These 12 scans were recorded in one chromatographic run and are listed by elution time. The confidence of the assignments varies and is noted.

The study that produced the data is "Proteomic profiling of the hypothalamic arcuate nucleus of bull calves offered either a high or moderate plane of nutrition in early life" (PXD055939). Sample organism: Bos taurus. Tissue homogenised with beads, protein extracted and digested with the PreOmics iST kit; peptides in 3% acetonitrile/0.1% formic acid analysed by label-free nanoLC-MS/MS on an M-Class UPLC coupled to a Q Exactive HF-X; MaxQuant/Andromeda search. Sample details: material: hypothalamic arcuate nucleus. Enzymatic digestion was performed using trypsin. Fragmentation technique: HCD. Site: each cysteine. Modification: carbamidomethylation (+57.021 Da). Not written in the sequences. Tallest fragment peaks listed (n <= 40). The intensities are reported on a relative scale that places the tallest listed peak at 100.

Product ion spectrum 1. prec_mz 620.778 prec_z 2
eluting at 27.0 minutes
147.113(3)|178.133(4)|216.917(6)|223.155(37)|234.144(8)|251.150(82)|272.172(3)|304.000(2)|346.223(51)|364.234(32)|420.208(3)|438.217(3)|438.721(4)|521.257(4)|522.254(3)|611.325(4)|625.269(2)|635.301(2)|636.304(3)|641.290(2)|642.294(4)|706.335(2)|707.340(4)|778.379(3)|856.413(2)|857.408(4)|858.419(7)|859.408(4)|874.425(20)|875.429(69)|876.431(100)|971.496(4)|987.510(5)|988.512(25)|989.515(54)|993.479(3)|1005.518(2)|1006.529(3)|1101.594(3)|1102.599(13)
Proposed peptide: none found

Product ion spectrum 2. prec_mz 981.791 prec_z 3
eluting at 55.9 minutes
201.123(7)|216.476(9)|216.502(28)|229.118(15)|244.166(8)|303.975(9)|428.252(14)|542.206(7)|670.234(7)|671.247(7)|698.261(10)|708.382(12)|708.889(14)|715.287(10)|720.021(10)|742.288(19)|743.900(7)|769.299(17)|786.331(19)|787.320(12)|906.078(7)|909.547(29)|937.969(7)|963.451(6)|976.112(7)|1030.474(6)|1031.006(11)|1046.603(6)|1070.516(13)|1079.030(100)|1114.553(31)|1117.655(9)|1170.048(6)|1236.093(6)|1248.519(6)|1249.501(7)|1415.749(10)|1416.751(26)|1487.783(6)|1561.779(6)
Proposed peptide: VEEDNQAPGEEEEAPSNAHPLASLPSPK with an M+1 precursor 0.55; else VEEDNQAPGEEEEAPSN[Deamidated]AHPLASLPSPK 0.25; else VEEDN[Deamidated]QAPGEEEEAPSNAHPLASLPSPK 0.05
Ions assigned for the first candidate:
y21²⁺	1079.03
y22²⁺	1114.55
y9	909.55
y14+i	1416.75
b7	786.33
b7-NH3	769.30
b2	229.12
y4	428.25
y14²⁺+i	708.89
y21-NH3²⁺	1070.52
y14²⁺	708.38
y14	1415.75
b6	715.29
b6-NH3	698.26
y11	1117.66
y2	244.17
a2	201.12
y15²⁺	743.90
y23-NH3²⁺	1170.05
y10	1046.60

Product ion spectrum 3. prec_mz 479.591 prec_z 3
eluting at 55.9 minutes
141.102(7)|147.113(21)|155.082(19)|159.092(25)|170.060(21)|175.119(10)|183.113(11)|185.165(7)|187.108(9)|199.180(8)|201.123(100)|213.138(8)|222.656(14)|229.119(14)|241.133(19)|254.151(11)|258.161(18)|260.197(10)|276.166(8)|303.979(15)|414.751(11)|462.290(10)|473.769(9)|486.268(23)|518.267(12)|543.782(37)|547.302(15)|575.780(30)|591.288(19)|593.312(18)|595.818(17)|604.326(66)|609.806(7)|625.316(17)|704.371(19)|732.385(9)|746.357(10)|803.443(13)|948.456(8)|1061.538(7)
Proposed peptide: DLNFVRGGDTTLK with an M+1 precursor 0.99
Formula: C62H102N18O21; Monoisotopic mass: 1434.7467 Da; Bonds covered: 6 of 12
Ions assigned:
a2	201.12
y11²⁺	604.33
y1	147.11
y11-NH3²⁺	595.82
y10²⁺	547.30
b2	229.12
y2	260.20
y4	462.29
y9²⁺	473.77

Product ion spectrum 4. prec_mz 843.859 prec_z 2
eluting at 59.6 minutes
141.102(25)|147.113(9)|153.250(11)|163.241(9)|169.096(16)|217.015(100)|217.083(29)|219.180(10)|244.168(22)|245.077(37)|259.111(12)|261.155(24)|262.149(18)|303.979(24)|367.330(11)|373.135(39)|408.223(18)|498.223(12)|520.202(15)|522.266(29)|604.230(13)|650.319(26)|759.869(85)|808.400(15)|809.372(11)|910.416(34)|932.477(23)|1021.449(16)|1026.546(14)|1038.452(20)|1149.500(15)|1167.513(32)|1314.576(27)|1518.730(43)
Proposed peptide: DEQFEQCVQ[Deamidated]NFNK 0.65; else DEQFEQ[Deamidated]CVQNFNK 0.10; else DEQFEQCVQN[Deamidated]FNK 0.05
Ions assigned for the first candidate:
b3	373.14
b2	245.08
y7	910.42
y9	1167.51
y4	522.27
a2	217.08
y10	1314.58
y2	261.16
y3	408.22
y8-NH3	1021.45
y9-H2O	1149.50
b4	520.20
y1	147.11

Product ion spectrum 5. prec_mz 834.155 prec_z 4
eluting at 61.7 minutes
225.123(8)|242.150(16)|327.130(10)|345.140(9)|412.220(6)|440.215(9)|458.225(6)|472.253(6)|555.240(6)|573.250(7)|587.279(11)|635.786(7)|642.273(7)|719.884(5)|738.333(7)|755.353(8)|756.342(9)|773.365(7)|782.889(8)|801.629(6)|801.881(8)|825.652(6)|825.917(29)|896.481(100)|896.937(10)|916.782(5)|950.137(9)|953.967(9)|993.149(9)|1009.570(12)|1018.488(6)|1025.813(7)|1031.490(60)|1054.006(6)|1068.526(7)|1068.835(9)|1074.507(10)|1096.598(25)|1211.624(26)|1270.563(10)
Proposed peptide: LQDETNQRLEAENN[Deamidated]LAAYRQEADEATLAR 0.60; else LQDETNQRLEAEN[Deamidated]NLAAYRQEADEATLAR 0.20
Ions assigned for the first candidate:
y27³⁺	1031.49
b2	242.15
int(ETN-H2O)	327.13
y16²⁺	896.94
int(ETN)	345.14
y25³⁺	950.14
y17²⁺	953.97
y26³⁺	993.15
y14²⁺	782.89
b2-NH3	225.12
y19²⁺	1054.01
y18²⁺	1018.49

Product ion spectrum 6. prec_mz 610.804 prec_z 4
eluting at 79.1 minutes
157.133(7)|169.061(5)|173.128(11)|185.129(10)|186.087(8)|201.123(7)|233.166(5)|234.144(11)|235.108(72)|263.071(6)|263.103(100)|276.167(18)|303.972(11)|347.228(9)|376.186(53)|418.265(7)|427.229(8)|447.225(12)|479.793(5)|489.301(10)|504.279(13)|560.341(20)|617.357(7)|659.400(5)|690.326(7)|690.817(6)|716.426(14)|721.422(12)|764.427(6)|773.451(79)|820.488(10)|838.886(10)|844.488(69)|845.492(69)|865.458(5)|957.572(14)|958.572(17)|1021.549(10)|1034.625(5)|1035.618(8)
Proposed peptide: VSGQGLHEGHTFEPAEFIIDTR 0.35
Ions assigned:
y2	276.17
y4	504.28
b16²⁺	838.89
b13²⁺	690.33
y5	617.36
y6	764.43

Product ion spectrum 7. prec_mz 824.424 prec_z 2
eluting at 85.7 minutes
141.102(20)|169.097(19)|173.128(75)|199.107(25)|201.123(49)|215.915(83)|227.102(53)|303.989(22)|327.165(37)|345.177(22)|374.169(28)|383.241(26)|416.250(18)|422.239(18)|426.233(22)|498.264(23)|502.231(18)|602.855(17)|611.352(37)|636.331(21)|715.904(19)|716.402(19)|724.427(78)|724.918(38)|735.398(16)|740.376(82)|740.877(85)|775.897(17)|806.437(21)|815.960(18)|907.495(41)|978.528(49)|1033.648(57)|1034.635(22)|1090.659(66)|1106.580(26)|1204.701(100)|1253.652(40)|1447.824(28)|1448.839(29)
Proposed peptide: PAPEFQATAVVDGAFK 0.99
Formula: C76H114N18O23; Monoisotopic mass: 1646.8304 Da; Bonds covered: 10 of 15
Ions assigned:
y14²⁺+i	740.88
y14²⁺	740.38
y10	978.53
y9	907.50
y12	1253.65
int(PEF)	374.17
y11	1106.58
y8	806.44
y6	636.33
a2	141.10
b2	169.10
int(PEFQ)	502.23
y4	422.24
y15²⁺	775.90
y7	735.40

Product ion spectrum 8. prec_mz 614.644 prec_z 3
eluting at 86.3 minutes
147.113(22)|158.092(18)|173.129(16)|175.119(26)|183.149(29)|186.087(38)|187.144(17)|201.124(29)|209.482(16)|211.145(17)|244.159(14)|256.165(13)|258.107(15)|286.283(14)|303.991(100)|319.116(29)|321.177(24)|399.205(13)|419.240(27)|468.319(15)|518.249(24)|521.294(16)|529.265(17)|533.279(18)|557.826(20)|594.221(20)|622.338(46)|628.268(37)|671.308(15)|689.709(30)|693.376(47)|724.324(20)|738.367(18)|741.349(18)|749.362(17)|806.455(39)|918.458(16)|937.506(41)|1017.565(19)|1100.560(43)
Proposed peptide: NADVNNIYMLATTVSSK with an M+1 precursor 0.99
Formula: C78H129N21O28S; Monoisotopic mass: 1839.9037 Da; Bonds covered: 10 of 16
Ions assigned:
y7	693.38
y6	622.34
y10	1100.56
y9	937.51
y8	806.46
b2	186.09
b6	628.27
int(TV)	201.12
y3	321.18
y1	147.11
b7-NH3	724.32
b7	741.35
a2	158.09
y5	521.29
int(TV-CO)	173.13

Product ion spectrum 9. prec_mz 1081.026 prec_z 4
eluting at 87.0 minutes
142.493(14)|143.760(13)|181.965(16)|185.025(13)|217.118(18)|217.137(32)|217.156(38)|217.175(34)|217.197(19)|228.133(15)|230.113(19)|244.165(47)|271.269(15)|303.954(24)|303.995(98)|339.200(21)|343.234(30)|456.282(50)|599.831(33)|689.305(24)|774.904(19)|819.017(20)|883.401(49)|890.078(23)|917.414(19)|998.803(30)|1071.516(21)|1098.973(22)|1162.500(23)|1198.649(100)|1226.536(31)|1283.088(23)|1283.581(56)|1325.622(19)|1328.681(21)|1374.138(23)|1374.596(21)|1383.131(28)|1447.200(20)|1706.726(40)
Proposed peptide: TQSSGQDGRPQEETHAEEDLQQITVQVEPACSVEIVVPK with an M+2 precursor 0.60
Ions assigned:
y11	1198.65
b23²⁺+i	1283.58
y2	244.17
y11²⁺	599.83
b22²⁺	1226.54
y3	343.23
b25²⁺	1383.13
b23²⁺	1283.09
b25-H2O²⁺	1374.14
b21²⁺	1162.50
b9	917.41
b2	230.11

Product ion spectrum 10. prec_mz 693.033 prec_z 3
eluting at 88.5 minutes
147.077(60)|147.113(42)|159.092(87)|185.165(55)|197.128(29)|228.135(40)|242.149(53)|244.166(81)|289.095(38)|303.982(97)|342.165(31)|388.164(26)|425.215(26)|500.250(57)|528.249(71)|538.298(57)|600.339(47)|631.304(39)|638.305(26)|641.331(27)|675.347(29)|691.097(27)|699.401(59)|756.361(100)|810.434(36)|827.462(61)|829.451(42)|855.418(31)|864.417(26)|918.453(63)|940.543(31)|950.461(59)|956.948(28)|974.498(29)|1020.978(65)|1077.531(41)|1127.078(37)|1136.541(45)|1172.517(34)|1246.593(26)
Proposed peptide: IPQAQPGEEWLQVDLGAPK with an M+1 precursor 0.90
Formula: C94H146N24O29; Monoisotopic mass: 2075.0688 Da; Bonds covered: 8 of 18
Ions assigned:
Imm-W	159.09
y2	244.17
y8	827.46
y7	699.40
b9	950.46
b5	538.30
int(LGA)	242.15
y6	600.34
b10	1136.54
y1	147.11
y8-NH3	810.43
y9	940.54
b7-NH3	675.35
int(PQAQ)	425.22

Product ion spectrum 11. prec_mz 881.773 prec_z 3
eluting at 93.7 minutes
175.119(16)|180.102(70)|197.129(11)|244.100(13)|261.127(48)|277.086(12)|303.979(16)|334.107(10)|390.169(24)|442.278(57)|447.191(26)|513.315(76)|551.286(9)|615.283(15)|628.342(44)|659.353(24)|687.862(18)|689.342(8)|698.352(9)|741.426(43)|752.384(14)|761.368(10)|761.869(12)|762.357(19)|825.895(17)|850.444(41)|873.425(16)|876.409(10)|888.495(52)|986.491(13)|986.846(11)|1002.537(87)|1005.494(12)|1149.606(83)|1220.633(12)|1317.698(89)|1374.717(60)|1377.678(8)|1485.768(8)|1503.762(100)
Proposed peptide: unknown

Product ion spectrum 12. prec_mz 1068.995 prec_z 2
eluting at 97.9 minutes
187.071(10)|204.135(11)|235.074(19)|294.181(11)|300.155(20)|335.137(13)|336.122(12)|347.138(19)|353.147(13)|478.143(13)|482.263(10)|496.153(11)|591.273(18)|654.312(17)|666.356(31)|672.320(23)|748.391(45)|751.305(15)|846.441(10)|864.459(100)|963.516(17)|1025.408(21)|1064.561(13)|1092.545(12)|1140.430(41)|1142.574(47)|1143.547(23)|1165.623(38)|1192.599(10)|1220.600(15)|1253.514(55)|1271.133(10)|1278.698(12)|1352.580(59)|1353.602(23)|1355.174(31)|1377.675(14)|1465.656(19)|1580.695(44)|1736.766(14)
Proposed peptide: unknown